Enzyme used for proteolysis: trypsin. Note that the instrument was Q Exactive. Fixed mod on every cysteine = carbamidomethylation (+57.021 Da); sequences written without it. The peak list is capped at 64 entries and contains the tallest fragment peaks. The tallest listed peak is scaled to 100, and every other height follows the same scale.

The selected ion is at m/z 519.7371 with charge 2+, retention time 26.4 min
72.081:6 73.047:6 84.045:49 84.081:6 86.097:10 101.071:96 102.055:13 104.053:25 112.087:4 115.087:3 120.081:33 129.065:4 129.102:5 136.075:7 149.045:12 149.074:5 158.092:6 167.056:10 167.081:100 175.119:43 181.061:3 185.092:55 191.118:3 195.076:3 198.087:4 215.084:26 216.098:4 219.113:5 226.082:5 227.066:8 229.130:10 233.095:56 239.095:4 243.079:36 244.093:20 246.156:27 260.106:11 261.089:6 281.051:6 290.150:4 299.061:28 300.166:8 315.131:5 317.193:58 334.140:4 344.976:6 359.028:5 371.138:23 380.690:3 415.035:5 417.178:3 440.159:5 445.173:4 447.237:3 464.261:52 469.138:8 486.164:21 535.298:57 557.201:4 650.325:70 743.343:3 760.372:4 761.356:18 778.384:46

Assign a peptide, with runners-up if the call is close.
{"EMQDAFAAR": "confident"}

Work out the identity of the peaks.
imm(Q) (101.071), y6 (650.325), y3 (317.193), y5 (535.298), a2 (233.095), y4 (464.261), imm(E-H2O) (84.045), y7 (778.384), y1 (175.119), b2-H2O (243.079), imm(F) (120.081), y2 (246.156), imm(M) (104.053), b3-H2O (371.138), b4-H2O (486.164), QD internal (244.093), y7-NH3 (761.356), a1 (102.055), MQ internal (260.106), y2-NH3 (229.130), y3-NH3 (300.166), y1-NH3 (158.092), b2 (261.089), QDA internal (315.131), AF internal (219.113), imm(R-NH3) (112.087), b5-H2O (557.201), DAF internal (334.140), QD-CO internal (216.098), y7-H2O (760.372), AFA internal (290.150), AF-CO internal (191.118), y7-H2O^2 (380.690), y4-NH3 (447.237)

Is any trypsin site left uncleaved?
No.